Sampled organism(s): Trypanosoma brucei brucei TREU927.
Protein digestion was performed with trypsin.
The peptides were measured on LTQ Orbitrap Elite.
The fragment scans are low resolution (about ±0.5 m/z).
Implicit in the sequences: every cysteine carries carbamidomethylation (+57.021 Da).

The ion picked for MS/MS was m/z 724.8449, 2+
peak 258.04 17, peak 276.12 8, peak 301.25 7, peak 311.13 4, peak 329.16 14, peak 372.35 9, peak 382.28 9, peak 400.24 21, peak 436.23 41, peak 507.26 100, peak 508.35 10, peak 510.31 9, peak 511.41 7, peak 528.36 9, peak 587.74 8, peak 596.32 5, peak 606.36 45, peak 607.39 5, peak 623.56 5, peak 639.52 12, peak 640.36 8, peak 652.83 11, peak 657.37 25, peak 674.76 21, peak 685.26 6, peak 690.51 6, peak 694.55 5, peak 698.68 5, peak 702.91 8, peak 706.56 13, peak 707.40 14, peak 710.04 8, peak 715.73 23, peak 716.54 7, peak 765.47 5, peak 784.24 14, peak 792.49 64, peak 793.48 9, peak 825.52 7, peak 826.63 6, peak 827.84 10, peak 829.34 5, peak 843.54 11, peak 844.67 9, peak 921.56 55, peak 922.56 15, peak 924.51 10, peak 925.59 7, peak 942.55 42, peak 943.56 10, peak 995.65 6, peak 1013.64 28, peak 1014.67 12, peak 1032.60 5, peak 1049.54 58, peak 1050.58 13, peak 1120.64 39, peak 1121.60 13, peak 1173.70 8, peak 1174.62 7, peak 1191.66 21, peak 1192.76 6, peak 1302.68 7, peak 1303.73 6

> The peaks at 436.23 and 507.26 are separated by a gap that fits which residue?
The peaks are 71.03 apart, matching alanine (A) with residue mass 71.04.

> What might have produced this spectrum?
  SGLAAQEWVACEK, 99%

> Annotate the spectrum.
b3 258.04
y2 276.12
a4 301.25
b4-H2O 311.13
b4 329.16
a5 372.35
b5-H2O 382.28
b5 400.24
y3 436.23
y4 507.26
y4 isotope 508.35
b6-H2O 510.31
b6 528.36
y10++ 596.32
y5 606.36
y5 isotope 607.39
b7-H2O 639.52
y11++ 652.83
b7 657.37
precursor-H2O++ 715.73
y6 792.49
y6 isotope 793.48
b8-H2O 825.52
b8 843.54
y7 921.56
y7 isotope 922.56
b9-H2O 924.51
b9 942.55
b9 isotope 943.56
b10-H2O 995.65
b10 1013.64
b10 isotope 1014.67
y8-NH3 1032.60
y8 1049.54
y8 isotope 1050.58
y9 1120.64
y9 isotope 1121.60
b11 1173.70
y10 1191.66
y10 isotope 1192.76
b12 1302.68
b12 isotope 1303.73

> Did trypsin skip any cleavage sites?
Missed sites: 0.